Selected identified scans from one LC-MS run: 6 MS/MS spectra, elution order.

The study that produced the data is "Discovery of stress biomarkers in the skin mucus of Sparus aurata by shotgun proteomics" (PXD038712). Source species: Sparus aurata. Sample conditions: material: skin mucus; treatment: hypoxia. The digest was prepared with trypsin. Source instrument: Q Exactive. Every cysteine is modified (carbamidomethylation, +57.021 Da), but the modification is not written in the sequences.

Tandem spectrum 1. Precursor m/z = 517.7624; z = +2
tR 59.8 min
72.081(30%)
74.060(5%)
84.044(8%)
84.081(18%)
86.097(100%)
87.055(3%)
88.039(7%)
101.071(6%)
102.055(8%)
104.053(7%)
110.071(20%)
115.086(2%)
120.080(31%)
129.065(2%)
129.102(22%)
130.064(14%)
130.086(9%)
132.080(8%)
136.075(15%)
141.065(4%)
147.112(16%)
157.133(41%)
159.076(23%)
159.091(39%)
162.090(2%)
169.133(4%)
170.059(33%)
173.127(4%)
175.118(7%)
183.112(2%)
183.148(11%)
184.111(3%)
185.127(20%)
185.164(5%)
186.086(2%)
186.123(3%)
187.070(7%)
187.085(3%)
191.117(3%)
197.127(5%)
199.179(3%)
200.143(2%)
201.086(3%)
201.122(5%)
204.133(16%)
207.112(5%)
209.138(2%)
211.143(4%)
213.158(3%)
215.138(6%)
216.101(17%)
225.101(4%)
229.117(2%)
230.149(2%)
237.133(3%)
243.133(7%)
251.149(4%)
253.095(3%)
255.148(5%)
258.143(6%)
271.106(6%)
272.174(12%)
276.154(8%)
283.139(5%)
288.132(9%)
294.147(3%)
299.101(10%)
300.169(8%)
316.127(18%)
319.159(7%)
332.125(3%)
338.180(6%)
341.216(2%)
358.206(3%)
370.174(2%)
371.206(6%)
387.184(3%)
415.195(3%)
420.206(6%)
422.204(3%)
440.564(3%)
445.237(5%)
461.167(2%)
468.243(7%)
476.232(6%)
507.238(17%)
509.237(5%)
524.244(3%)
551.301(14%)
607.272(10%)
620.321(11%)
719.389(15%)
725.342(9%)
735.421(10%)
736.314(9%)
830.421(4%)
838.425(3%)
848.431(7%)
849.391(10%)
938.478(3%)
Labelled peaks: 147.11 -> y1; 204.13 -> y2; 319.16 -> y3; 420.21 -> y4; 507.24 -> y5; 620.32 -> y6; 719.39 -> y7; 848.43 -> y8; 316.13 -> b2; 415.20 -> b3; 129.10 -> y1-H2O; 130.09 -> y1-NH3; 186.12 -> y2-H2O; 830.42 -> y8-H2O; 288.13 -> a2; 72.08 -> imm(V); 74.06 -> imm(T); 84.04 -> imm(E-H2O); 84.08 -> imm(K-NH3); 86.10 -> imm(L/I); 88.04 -> imm(D); 102.06 -> imm(E); 159.09 -> imm(W)
Candidate: WEVISTDGK
Estimated confidence: 0.99

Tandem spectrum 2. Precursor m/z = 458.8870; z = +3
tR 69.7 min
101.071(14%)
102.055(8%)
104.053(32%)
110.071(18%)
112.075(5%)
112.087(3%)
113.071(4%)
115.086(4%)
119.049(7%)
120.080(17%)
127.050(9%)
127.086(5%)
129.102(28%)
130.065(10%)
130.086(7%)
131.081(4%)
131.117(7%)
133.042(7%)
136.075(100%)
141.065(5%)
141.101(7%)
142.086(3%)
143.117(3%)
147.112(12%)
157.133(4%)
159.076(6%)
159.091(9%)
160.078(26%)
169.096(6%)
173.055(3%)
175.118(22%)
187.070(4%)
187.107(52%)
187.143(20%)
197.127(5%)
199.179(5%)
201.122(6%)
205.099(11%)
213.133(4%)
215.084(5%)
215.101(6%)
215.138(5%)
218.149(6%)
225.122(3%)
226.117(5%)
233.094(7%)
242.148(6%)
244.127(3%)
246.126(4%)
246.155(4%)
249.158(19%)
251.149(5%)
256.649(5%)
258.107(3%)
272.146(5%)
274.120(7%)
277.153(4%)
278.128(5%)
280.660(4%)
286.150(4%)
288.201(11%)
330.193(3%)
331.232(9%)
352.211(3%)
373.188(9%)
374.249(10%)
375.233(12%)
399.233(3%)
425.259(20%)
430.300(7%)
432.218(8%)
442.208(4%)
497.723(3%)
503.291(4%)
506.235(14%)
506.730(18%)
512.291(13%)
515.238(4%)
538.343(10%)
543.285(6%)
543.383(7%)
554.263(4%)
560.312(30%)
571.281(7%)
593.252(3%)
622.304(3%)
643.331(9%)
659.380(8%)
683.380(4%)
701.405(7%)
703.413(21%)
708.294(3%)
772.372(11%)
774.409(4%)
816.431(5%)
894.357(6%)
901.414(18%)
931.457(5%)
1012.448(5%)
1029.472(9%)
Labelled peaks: 175.12 -> y1; 288.20 -> y2; 375.23 -> y3; 512.29 -> y4; 256.65 -> y4++; 643.33 -> y5; 772.37 -> y6; 901.41 -> y7; 1029.47 -> y8; 515.24 -> y8++; 622.30 -> y10++; 233.09 -> b2; 442.21 -> y7-H2O++; 1012.45 -> y8-NH3; 506.24 -> y8-H2O++; 506.73 -> y8-NH3++; 215.08 -> b2-H2O; 205.10 -> a2; 101.07 -> imm(Q); 102.06 -> imm(E); 104.05 -> imm(M); 110.07 -> imm(H); 112.09 -> imm(R-NH3)
Candidate: MTLQEEMHSLR
Estimated confidence: 0.99
Likely also present: GDERLPAGTDDYIHIR, 4+, precursor 457.73. Ions: 173.06 -> b2; 425.26 -> y3; 538.34 -> y4; 571.28 -> b5; 701.41 -> y5; 816.43 -> y6; 931.46 -> y7

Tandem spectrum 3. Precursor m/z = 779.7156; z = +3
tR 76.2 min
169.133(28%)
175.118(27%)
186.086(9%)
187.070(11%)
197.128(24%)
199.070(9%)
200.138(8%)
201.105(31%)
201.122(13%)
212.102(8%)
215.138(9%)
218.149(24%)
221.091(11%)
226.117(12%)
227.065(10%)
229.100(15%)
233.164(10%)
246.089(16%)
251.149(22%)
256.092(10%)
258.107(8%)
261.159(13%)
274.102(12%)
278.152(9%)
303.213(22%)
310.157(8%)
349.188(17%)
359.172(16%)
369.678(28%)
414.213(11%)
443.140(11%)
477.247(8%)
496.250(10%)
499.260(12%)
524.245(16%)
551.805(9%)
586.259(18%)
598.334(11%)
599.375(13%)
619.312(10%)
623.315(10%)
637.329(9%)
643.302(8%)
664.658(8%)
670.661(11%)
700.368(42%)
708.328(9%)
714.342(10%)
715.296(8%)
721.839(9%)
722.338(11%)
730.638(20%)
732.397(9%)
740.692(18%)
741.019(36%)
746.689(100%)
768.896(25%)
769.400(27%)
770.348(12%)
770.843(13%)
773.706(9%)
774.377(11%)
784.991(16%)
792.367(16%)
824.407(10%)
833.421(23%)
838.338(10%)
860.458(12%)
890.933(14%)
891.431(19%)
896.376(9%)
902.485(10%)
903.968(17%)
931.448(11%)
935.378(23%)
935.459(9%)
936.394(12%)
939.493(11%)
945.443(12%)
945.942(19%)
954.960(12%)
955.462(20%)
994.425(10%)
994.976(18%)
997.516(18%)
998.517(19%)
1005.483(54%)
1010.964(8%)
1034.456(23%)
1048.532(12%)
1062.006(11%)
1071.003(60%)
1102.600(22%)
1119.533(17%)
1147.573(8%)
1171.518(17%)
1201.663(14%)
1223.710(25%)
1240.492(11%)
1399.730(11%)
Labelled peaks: 218.15 -> y2; 349.19 -> y3; 477.25 -> y4; 1399.73 -> y12; 700.37 -> y12++; 768.90 -> y13++; 833.42 -> y14++; 890.93 -> y15++; 954.96 -> y16++; 1005.48 -> y17++; 670.66 -> y17+++; 1071.00 -> y18++; 714.34 -> y18+++; 1119.53 -> y19++; 746.69 -> y19+++; 197.13 -> b2; 994.98 -> b17++; 200.14 -> y2-H2O; 201.12 -> y2-NH3; 824.41 -> y14-H2O++; 1062.01 -> y18-H2O++; 310.16 -> b3-H2O; 169.13 -> a2; 773.71 -> precursor-H2O+++; 769.40 -> y13++ M+1; 891.43 -> y15++ M+1; 955.46 -> y16++ M+1
Candidate: VPMTQDEHPRPQTTLEQMAK
Estimated confidence: 0.99

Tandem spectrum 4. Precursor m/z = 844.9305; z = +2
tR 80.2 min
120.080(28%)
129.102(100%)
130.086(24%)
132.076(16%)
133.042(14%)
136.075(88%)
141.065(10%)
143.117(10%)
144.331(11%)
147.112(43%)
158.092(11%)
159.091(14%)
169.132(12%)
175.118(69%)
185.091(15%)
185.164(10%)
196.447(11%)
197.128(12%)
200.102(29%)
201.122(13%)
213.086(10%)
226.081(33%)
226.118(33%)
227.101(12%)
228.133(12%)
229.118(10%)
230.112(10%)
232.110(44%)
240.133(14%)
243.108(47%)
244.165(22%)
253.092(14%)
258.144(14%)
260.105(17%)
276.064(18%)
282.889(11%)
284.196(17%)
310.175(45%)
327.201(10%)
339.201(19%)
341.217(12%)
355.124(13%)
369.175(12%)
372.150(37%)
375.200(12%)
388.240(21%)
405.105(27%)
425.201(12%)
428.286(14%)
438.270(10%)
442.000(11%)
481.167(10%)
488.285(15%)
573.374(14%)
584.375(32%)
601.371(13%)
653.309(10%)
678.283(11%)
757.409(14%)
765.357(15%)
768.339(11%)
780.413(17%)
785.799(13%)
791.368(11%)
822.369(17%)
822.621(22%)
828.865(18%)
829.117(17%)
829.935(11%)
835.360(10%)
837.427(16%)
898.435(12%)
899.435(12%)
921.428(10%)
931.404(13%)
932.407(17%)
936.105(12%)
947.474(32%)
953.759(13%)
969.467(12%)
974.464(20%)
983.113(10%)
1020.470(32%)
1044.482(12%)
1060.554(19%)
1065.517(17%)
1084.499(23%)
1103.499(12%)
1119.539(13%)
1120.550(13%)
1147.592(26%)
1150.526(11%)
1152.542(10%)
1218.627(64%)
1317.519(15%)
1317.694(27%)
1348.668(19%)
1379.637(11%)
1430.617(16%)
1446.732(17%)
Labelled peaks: 175.12 -> y1; 947.47 -> y8; 1060.55 -> y9; 1147.59 -> y10; 1218.63 -> y11; 1317.69 -> y12; 1446.73 -> y13; 243.11 -> b2; 372.15 -> b3; 158.09 -> y1-NH3; 226.08 -> b2-NH3; 355.12 -> b3-NH3; 240.13 -> VAS-H2O internal; 258.14 -> VAS internal
Candidate: NQEVASLSQEVETVR
Estimated confidence: 0.90

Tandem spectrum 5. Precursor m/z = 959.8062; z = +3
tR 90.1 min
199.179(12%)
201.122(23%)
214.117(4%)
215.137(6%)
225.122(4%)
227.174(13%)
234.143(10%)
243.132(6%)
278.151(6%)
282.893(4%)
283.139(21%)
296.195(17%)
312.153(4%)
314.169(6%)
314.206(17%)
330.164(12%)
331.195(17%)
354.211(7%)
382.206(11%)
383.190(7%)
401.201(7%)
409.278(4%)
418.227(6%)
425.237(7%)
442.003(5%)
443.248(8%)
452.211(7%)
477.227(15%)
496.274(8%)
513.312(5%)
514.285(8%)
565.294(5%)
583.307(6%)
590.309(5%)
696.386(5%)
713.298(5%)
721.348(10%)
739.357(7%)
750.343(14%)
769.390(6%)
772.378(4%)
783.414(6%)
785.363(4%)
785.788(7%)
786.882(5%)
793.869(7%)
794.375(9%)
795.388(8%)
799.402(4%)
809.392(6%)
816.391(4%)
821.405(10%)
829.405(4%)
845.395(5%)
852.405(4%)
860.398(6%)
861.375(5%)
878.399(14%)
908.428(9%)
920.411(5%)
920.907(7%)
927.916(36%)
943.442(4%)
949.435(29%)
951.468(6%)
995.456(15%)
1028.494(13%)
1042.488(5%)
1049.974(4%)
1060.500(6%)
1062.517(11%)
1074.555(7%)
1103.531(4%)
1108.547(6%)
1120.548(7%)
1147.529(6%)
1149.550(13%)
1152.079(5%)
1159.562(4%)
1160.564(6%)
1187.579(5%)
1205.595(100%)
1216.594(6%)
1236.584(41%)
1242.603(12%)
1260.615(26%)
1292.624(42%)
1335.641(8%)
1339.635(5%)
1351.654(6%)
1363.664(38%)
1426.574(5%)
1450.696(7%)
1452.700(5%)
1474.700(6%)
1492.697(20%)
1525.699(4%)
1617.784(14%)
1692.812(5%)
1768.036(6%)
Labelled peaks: 234.14 -> y2; 477.23 -> y4; 590.31 -> y5; 750.34 -> y6; 878.40 -> y7; 949.44 -> y8; 1062.52 -> y9; 1149.55 -> y10; 1236.58 -> y11; 1335.64 -> y12; 1617.78 -> y15; 809.39 -> y15++; 201.12 -> b2; 1159.56 -> b12; 1260.62 -> b13; 821.41 -> b17++; 861.38 -> y7-NH3; 1242.60 -> b13-H2O; 283.14 -> PAN internal; 382.21 -> PANV internal; 383.19 -> PSPT internal; 1160.56 -> b12 M+1
Candidate: ISPSHPPSPTSATPANVSSLAQCINESK
Estimated confidence: 0.90

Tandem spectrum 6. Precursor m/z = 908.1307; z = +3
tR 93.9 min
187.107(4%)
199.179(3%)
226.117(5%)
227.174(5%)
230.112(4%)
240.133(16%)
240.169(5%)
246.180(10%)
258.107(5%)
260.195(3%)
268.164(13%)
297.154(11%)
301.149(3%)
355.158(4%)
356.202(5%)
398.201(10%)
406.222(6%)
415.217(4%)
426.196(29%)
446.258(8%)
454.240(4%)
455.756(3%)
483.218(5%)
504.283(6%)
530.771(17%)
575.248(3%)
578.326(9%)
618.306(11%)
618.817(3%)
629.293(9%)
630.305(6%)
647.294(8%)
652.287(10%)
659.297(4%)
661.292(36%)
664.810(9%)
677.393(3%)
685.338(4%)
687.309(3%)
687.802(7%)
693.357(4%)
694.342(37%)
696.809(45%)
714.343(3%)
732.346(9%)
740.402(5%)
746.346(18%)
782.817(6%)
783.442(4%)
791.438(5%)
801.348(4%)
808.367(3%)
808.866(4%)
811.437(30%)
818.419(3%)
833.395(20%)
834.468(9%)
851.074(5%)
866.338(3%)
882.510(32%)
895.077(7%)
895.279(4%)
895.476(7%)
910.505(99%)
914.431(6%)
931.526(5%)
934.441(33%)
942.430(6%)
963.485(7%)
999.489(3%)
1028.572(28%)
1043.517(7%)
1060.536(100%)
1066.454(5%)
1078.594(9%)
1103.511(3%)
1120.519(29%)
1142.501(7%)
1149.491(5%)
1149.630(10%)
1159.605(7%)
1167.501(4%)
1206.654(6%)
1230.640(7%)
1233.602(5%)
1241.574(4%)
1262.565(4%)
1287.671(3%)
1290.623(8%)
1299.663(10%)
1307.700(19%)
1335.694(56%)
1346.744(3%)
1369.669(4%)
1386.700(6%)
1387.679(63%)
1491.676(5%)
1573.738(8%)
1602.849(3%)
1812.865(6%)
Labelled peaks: 246.18 -> y2; 446.26 -> y4; 618.31 -> y6; 833.40 -> y8; 934.44 -> y9; 1120.52 -> y10; 1233.60 -> y11; 1290.62 -> y12; 1387.68 -> y13; 694.34 -> y13++; 1573.74 -> y15; 1812.87 -> y18; 356.20 -> b3; 740.40 -> b7; 811.44 -> b8; 406.22 -> b8++; 910.51 -> b9; 455.76 -> b9++; 504.28 -> b10++; 1078.59 -> b11; 1149.63 -> b12; 1206.65 -> b13; 1335.69 -> b14; 1602.85 -> b17; 1369.67 -> y13-H2O; 685.34 -> y13-H2O++; 783.44 -> a8; 882.51 -> a9; 1307.70 -> a14; 240.13 -> PAA internal; 258.11 -> AGE internal; 268.16 -> AVP internal; 297.15 -> PAAG internal; 355.16 -> AGEP internal; 426.20 -> PAAGE internal; 454.24 -> PGLW internal
Candidate: AQRPSSLAVPAAGEPGLWTSQGDAEVK
Estimated confidence: 0.99